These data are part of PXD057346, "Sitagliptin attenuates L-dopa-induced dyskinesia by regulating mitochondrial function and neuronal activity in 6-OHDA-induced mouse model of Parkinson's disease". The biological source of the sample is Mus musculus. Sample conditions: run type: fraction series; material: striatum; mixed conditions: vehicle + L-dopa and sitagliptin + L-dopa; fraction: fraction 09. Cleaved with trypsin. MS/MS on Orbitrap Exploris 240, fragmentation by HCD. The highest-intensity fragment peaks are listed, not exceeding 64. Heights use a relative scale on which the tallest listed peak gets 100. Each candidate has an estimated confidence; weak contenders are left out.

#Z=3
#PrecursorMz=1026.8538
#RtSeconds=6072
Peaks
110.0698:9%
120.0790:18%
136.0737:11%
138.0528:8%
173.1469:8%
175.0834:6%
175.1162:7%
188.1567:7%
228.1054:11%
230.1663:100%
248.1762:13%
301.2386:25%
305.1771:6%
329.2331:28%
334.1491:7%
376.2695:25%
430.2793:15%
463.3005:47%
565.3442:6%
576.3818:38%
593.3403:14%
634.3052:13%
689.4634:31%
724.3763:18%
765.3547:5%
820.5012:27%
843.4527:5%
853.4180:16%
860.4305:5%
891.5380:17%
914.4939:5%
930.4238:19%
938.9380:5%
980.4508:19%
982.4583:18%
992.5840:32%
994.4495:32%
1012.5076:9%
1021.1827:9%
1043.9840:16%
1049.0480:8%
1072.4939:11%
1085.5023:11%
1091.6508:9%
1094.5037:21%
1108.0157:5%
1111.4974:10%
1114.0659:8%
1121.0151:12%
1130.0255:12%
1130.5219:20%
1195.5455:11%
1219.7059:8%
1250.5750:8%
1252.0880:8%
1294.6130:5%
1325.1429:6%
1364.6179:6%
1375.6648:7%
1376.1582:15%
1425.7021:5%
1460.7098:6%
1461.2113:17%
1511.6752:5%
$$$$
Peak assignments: 376.2695 y1, 463.3005 y2, 576.3818 y3, 689.4634 y4, 820.5012 y5, 891.5380 y6, 992.5840 y7, 1091.6508 y8, 1219.7059 y9, 1049.0480 y16(2+), 1325.1429 y20(2+), 1375.6648 y21(2+), 329.2331 b1, 430.2793 b2, 593.3403 b3, 724.3763 b4, 853.4180 b5, 982.4583 b6, 1111.4974 b7, 634.3052 b8(2+), 930.4238 b13(2+), 994.4495 b14(2+), 1043.9840 b15(2+), 1094.5037 b16(2+), 1130.0255 b17(2+), 1195.5455 b18(2+), 1252.0880 b19(2+), 1250.5750 b8-17, 1364.6179 b9-17, 1511.6752 b10-17, 1085.5023 b16-18(2+), 1121.0151 b17-18(2+), 301.2386 a1, 565.3442 a3, 1021.1827 prec-17(3+), 120.0790 F immonium, 136.0737 Y immonium, 230.1663 cleaved tag, 1130.5219 b17(2+) M+1, 1376.1582 y21(2+) M+1
Matches:
* [+229.1629]-VTYMEEERNFTTEQVTAMLLSK[+229.1629] - 0.99
PTMs: a TMT 6/10/11-plex tag on the N-terminus and a TMT 6/10/11-plex tag on K22 | Monoisotopic mass: 3077.5819 Da | Error: -13.7 ppm | Share of listed intensity explained: 80% | Backbone bonds with an ion: 17 of 21 | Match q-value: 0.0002 | Species: Mus musculus | Observed mass: 3077.540 Da